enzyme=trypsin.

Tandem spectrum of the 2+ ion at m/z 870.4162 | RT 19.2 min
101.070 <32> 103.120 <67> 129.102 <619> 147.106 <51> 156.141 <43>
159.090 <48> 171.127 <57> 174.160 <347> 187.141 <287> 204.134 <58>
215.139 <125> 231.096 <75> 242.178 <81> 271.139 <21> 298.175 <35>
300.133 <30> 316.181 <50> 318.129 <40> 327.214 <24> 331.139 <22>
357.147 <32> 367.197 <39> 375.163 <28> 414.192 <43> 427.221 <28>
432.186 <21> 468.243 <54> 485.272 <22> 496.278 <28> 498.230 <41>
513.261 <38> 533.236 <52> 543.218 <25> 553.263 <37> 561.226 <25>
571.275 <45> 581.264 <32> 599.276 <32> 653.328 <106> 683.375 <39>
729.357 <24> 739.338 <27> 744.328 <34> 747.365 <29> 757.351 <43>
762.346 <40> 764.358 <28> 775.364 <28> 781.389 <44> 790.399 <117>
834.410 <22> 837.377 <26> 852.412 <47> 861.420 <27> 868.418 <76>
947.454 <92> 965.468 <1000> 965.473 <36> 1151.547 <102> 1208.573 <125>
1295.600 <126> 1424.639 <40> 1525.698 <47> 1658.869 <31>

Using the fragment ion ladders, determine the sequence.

The 2+ precursor ion, m/z 870.4162, has neutral mass 1738.818 Da.

y-ion series, C-terminus onward, starting at 19.018 (water plus a proton):
y2 204.134: +185.116 = a mass that would fit G + K
y3 367.197: +163.063 = Y
y4 468.243: +101.046 = T
y6 653.328: +185.085 = a mass that would fit A + N, or G + Q
y7 781.389: +128.061 = Q
y8 868.418: +87.029 = S
y9 965.468: +97.050 = P
y10 1151.547: +186.079 = W
y11 1208.573: +57.026 = G
y12 1295.600: +87.027 = S
y13 1424.639: +129.039 = E
y14 1525.698: +101.059 = T
Beyond the last y ion, up to the whole peptide (MH+): 214.13 = a mass that would fit L/I + T

b ions read from the N-terminal end; the starting point is a proton (1.007):
b2 215.139: +214.132 = a mass that would fit L/I + T
b3 316.181: +101.042 = T
b? 775.364: +459.183 = an unresolved gap

Result: [214.132]TESGWPSQ[185.085]TY[185.116], incomplete where a mass is shown.

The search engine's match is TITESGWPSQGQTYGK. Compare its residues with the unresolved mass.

TI accounts for the 214.132 gap (calc. 214.132).
GQ accounts for the 185.085 gap (calc. 185.080).
GK accounts for the 185.116 gap (calc. 185.116).
Its calculated mass is 1738.816 Da, and the precursor gives 1738.818.

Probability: 99%
Peak identities:
  101.070 Q immonium
  129.102 y1-18
  159.090 W immonium
  187.141 a2
  204.134 y2
  215.139 b2
  231.096 int. TE
  298.175 b3-18
  316.181 b3
  318.129 int. TES
  331.139 int. SGW
  367.197 y3
  427.221 b4-18
  468.243 y4
  498.230 int. PSQGQ
  571.275 b6-18
  599.276 int. PSQGQT
  653.328 y6
  747.365 a7
  757.351 b7-18
  764.358 y7-17
  775.364 b7
  781.389 y7
  861.420 precursor-18(2+)
  868.418 y8
  947.454 y9-18
  965.468 y9
  1151.547 y10
  1208.573 y11
  1295.600 y12
  1424.639 y13
  1525.698 y14